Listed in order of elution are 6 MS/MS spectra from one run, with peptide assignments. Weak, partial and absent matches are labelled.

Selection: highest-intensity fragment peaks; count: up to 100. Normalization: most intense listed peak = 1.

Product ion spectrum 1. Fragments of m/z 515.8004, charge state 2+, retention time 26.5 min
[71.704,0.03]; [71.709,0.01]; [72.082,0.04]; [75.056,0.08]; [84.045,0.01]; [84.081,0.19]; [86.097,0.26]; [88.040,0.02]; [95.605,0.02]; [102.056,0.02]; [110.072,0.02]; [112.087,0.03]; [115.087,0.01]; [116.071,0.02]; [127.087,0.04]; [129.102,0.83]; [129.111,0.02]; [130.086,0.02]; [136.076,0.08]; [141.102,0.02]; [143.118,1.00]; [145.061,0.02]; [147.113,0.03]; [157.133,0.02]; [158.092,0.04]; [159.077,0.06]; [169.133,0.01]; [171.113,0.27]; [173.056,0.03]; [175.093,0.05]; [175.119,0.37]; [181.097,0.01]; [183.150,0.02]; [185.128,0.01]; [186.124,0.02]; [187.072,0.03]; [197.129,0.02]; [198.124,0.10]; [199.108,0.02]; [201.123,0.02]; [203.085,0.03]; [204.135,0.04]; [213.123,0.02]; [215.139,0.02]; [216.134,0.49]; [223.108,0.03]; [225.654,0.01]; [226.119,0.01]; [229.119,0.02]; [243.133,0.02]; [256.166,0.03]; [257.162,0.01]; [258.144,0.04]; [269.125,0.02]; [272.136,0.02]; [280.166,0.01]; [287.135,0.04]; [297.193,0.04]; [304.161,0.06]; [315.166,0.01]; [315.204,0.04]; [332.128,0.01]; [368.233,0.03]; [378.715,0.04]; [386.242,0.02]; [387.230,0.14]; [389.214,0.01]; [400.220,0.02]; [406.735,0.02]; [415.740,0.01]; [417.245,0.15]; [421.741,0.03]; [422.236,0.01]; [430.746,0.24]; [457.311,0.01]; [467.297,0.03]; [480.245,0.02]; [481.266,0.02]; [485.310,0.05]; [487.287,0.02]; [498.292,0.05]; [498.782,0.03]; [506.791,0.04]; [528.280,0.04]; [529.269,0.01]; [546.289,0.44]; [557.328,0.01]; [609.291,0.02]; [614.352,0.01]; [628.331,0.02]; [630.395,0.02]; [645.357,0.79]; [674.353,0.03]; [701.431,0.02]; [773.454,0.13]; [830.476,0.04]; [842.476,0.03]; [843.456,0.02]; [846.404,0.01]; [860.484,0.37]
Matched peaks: 143.118 a2 | 645.357 y5 | 216.134 internal SK | 546.289 y4 | 860.484 y7 | 175.119 y1 | 171.113 b2 | 86.097 imm. L/I | 430.746 y7^2+ | 84.081 imm. K-NH3 | 417.245 y3 | 387.230 y6^2+ | 773.454 y6 | 198.124 internal SK-H2O | 304.161 y2 | 485.310 b5 | 378.715 y6-NH3^2+ | 158.092 y1-NH3 | 528.280 y4-H2O | 315.204 internal SKV | 297.193 internal SKV-H2O | 258.144 b3 | 506.791 parent-H2O^2+ | 287.135 y2-NH3 | 72.082 imm. V | 467.297 b5-H2O | 842.476 y7-H2O | 368.233 b4-H2O | 421.741 y7-H2O^2+ | 112.087 imm. R-NH3 | 243.133 internal EI | 843.456 y7-NH3 | 215.139 internal EI-CO | 487.287 y8^2+ | 229.119 internal VE | 386.242 b4 | 201.123 internal IS | 628.331 y5-NH3 | 102.056 imm. E | 400.220 y3-NH3 | 422.236 y7-NH3^2+ | 614.352 b6 | 457.311 a5 | 84.045 imm. E-H2O
Leading candidate: GISKVEIER - almost certain

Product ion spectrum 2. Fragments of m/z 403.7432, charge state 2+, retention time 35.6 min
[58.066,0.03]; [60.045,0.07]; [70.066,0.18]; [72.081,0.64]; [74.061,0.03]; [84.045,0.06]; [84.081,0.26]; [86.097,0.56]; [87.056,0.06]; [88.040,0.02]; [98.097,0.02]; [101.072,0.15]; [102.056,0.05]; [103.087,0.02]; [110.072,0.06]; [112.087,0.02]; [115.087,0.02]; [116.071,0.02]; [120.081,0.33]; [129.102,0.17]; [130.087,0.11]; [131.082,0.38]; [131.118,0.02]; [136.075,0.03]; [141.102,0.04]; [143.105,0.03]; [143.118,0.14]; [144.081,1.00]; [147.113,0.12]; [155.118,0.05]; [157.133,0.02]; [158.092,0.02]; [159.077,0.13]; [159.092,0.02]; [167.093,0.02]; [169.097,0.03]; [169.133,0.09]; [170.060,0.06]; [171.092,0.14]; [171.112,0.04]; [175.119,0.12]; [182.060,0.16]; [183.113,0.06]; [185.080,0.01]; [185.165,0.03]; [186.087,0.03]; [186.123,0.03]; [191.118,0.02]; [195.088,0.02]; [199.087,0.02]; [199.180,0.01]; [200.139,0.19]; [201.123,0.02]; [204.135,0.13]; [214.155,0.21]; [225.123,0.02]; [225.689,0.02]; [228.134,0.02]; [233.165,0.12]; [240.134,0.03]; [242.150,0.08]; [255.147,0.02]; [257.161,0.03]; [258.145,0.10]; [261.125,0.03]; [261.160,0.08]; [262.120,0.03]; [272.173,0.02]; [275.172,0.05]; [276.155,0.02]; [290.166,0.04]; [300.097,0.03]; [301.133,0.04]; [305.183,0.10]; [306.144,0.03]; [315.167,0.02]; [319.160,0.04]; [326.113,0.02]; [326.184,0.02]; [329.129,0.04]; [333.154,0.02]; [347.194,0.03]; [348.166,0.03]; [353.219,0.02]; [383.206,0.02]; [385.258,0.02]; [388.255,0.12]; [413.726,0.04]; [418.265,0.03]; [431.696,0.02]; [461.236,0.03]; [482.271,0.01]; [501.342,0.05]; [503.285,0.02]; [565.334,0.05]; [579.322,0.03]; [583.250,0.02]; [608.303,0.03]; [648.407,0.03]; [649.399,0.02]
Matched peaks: 86.097 imm. L/I | 131.082 a2 | 120.081 imm. F | 84.081 imm. K-NH3 | 129.102 y1-H2O | 101.072 imm. Q | 159.077 b2 | 388.255 y3 | 147.113 y1 | 130.087 y1-NH3 | 258.145 y2-NH3 | 60.045 a1 | 84.045 imm. Q-NH3 | 501.342 y4 | 275.172 y2 | 257.161 y2-H2O | 648.407 y5 | 306.144 b3
Leading candidate: SAFILQK - about even

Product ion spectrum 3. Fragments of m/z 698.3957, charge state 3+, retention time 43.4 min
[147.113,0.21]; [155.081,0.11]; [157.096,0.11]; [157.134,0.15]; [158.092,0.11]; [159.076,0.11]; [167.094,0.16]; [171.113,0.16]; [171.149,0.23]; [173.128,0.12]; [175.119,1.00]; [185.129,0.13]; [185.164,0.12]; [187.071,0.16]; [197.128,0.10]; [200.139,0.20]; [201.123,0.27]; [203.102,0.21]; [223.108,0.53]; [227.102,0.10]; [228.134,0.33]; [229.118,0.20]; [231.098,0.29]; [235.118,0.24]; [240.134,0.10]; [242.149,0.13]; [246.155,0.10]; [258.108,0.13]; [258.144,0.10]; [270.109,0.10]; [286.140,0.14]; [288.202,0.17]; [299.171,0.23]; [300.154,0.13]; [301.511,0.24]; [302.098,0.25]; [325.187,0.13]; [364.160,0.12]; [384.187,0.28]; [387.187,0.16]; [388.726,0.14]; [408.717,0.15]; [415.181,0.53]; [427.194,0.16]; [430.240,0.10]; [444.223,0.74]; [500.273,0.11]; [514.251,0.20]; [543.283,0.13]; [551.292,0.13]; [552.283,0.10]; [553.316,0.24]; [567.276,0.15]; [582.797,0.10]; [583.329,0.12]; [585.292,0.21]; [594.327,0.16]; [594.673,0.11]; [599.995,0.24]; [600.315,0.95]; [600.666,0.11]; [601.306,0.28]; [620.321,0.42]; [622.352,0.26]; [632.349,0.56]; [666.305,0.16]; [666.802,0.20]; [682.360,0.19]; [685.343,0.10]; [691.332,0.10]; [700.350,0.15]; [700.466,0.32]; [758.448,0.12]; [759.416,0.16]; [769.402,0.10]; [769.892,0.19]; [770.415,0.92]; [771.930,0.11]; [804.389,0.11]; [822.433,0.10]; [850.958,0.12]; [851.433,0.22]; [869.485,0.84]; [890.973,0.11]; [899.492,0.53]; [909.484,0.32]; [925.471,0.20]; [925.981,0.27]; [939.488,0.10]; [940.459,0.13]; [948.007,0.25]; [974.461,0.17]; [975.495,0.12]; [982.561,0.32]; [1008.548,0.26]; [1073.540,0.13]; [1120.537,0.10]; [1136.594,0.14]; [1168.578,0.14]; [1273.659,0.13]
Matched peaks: 175.119 y1 | 899.492 y16^2+ | 909.484 y7 | 1008.548 y8 | 948.007 y17^2+ | 599.995 y16^3+ | 553.316 y4 | 171.149 a2 | 682.360 y5 | 1136.594 y9 | 1273.659 y10 | 850.958 y15^2+ | 771.930 y13^2+ | 890.973 y16-NH3^2+ | 158.092 y1-NH3 | 246.155 y2 | 939.488 y17-NH3^2+ | 822.433 y14^2+
Leading candidate: VVPPGTGIVHQVNIEH(cam)LAR - more likely than not

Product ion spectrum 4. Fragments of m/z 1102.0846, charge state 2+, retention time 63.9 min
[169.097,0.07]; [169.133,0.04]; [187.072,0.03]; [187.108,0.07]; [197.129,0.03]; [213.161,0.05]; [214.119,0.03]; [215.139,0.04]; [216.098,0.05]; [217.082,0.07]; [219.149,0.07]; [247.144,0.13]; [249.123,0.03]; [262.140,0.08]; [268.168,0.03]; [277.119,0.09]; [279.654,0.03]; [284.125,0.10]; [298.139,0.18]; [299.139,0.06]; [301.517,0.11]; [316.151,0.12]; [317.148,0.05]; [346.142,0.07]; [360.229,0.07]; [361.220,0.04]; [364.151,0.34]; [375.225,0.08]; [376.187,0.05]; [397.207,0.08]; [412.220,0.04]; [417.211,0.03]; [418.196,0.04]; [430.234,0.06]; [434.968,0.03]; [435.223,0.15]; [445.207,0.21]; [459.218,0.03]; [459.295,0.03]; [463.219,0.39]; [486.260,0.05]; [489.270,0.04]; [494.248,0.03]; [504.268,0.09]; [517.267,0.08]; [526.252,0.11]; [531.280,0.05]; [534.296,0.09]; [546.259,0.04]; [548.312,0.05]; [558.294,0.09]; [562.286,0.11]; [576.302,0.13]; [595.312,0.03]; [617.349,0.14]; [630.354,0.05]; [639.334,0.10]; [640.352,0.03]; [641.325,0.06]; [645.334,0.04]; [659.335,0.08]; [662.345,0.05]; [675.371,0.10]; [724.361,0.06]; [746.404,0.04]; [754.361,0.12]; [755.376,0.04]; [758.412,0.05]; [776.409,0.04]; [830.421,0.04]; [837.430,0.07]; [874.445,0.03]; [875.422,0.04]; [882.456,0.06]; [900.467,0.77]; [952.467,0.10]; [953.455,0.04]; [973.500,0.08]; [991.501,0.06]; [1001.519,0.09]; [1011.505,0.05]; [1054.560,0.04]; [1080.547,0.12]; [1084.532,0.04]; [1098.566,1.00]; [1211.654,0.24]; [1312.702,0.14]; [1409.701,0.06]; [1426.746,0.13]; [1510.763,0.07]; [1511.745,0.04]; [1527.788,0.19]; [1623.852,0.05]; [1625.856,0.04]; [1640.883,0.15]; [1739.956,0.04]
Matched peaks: 1098.566 y10 | 900.467 y8 | 463.219 b4 | 364.151 internal SEF | 1211.654 y11 | 445.207 b4-H2O | 1527.788 y14 | 298.139 b3-H2O | 1640.883 y15 | 435.223 a4 | 617.349 y5 | 1312.702 y12 | 247.144 internal FV | 1426.746 y13 | 316.151 b3 | 1080.547 y10-H2O | 526.252 internal PGELE | 562.286 b5 | 639.334 internal PGELEL | 284.125 internal PGE | 675.371 b6 | 504.268 y4 | 534.296 a5 | 1001.519 y9 | 277.119 internal EF | 397.207 internal PGEL | 375.225 y3 | 973.500 b9-H2O | 262.140 y2 | 346.142 internal SEF-H2O | 187.108 b2 | 169.097 b2-H2O | 219.149 internal FV-CO | 1510.763 y14-NH3 | 217.082 internal SE | 360.229 internal FVL | 882.456 y8-H2O | 991.501 b9 | 1409.701 y13-NH3 | 376.187 internal EFV | 213.161 internal VL | 1623.852 y15-NH3 | 486.260 y4-H2O | 317.148 internal TNT | 216.098 internal TN | 758.412 b7-H2O | 776.409 b7 | 489.270 internal EFVL | 1739.956 y16 | 215.139 internal LT | 197.129 internal LT-H2O | 595.312 internal PTPGEL | 249.123 internal EF-CO | 187.072 internal GE
Leading candidate: VSEFVLTNTLPTPGELELDK selected as M+1 - almost certain

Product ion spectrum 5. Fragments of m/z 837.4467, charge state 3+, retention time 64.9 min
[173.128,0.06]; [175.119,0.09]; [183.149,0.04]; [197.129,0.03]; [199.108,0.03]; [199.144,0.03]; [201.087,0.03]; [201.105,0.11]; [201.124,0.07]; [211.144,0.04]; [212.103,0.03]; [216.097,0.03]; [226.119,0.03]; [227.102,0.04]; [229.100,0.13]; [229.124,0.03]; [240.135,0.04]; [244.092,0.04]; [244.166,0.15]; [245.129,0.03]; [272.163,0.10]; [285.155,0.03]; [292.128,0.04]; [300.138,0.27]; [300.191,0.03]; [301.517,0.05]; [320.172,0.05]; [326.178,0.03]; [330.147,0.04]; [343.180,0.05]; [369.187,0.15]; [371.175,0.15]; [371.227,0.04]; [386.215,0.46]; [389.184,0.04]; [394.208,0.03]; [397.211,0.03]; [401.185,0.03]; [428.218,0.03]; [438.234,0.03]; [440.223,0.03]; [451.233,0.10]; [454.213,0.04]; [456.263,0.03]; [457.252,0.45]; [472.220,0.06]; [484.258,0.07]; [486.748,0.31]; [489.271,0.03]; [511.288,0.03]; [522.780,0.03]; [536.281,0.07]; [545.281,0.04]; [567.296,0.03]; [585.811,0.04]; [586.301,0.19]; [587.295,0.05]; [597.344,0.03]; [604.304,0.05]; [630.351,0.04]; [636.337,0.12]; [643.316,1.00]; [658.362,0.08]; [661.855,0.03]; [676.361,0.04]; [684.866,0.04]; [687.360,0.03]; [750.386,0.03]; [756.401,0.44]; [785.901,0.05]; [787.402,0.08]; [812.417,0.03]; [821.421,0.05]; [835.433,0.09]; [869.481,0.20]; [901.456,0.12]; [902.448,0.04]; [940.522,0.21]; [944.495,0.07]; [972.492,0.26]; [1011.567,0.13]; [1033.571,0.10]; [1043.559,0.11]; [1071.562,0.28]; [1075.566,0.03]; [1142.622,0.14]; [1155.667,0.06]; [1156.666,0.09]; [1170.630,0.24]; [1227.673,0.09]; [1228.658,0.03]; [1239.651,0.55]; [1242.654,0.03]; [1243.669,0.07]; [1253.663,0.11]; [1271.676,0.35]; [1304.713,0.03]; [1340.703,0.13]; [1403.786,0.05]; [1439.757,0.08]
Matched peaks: none
Leading candidate: unassigned

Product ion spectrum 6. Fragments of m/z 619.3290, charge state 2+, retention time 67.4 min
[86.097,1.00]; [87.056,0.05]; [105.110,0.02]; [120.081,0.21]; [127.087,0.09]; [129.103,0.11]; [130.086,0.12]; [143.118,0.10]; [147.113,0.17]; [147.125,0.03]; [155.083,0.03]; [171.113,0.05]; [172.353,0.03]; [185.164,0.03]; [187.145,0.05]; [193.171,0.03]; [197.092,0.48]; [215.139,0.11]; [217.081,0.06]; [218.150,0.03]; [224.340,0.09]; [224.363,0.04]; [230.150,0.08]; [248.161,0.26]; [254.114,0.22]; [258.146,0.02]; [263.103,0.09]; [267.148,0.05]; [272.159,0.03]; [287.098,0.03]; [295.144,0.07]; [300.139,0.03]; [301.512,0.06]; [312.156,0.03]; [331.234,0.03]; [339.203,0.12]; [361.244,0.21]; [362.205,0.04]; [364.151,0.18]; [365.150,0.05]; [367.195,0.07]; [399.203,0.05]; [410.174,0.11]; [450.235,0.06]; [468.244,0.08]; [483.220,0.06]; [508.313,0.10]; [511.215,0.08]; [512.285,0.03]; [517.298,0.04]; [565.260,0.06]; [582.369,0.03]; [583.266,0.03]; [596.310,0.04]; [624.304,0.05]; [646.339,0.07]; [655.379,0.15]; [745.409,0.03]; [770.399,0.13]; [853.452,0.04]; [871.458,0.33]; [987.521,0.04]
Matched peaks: 86.097 imm. L/I | 197.092 b2 | 871.458 y7 | 248.161 y2 | 254.114 b3 | 120.081 imm. F | 361.244 y3 | 364.151 internal TDF | 147.113 y1 | 655.379 y5 | 770.399 y6 | 339.203 a4 | 130.086 y1-NH3 | 129.103 y1-H2O | 410.174 internal DFF | 215.139 internal LT | 508.313 y4 | 143.118 internal GL-CO | 263.103 internal DF | 230.150 y2-H2O | 468.244 b5 | 511.215 internal TDFF | 295.144 internal FF | 367.195 b4 | 565.260 b6-H2O | 450.235 b5-H2O | 217.081 internal TD | 267.148 internal FF-CO | 171.113 internal GL | 187.145 internal LT-CO | 853.452 y7-H2O | 362.205 internal FLT | 583.266 b6 | 512.285 y9-H2O^2+ | 272.159 internal GLT
Leading candidate: VN(-nh3)GLTDFFLTK - more likely than not

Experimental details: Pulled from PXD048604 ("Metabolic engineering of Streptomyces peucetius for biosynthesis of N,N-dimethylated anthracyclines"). The sample was sourced from Streptomyces peucetius subsp. caesius. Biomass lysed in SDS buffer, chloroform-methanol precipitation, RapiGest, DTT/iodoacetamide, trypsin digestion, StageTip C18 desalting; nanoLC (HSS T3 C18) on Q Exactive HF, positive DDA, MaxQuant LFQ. Proteolysis was carried out with trypsin. Acquisition: HCD on Q Exactive HF.